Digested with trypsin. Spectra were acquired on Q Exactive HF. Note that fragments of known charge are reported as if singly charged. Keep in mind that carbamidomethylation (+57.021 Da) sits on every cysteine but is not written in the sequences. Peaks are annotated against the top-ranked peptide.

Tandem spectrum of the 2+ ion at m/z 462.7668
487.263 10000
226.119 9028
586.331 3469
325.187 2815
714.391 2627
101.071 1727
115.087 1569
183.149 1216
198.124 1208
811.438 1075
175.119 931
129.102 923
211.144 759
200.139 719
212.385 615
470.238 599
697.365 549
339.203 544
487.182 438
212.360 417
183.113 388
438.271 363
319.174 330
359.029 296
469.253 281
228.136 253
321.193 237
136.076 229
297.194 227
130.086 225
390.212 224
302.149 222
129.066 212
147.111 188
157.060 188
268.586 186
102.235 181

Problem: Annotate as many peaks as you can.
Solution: 101.071 [Q immonium], 129.066 [internal AG], 175.119 [y1], 183.149 [a2], 198.124 [internal PQ-28], 200.139 [internal QV-28], 211.144 [b2], 226.119 [internal PQ], 228.136 [internal QV], 302.149 [y3-17], 319.174 [y3], 321.193 [b3-18], 325.187 [internal PQV], 339.203 [b3], 390.212 [y4], 438.271 [b4], 469.253 [y5-18], 470.238 [y5-17], 487.263 [y5], 586.331 [y6], 697.365 [y7-17], 714.391 [y7], 811.438 [y8]

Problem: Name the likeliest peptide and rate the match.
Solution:
  IPQVPAGSR, 0.99

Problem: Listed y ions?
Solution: y1, y3, y4, y5, y6, y7 and y8.

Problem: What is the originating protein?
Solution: fructose-bisphosphatase (PHG027, Q7WXT9), residues 202 to 210.